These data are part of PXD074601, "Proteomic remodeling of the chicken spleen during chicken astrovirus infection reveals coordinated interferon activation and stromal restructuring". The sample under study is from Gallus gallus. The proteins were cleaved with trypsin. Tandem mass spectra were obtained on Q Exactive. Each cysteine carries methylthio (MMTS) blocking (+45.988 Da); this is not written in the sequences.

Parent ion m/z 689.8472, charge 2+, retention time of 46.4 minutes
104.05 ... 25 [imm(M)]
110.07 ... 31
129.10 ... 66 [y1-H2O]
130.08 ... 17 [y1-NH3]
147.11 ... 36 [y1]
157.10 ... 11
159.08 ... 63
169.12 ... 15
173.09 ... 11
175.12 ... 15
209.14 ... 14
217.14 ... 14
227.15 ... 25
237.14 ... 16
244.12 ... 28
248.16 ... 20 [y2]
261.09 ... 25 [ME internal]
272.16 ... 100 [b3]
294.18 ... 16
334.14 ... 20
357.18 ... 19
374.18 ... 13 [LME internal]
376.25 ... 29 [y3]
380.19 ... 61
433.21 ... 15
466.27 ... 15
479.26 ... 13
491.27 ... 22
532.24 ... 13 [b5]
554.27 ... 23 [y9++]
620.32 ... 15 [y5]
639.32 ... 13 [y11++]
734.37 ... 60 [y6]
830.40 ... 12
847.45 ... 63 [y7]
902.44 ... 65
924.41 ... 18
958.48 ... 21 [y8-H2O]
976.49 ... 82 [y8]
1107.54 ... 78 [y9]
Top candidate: TGLMEINEDKTK
ID confidence: 0.99
Formula: C57H99N15O22S | Calculated monoisotopic mass: 1377.6810 Da | Share of listed intensity explained: 57% | Observed mass: 1377.680 Da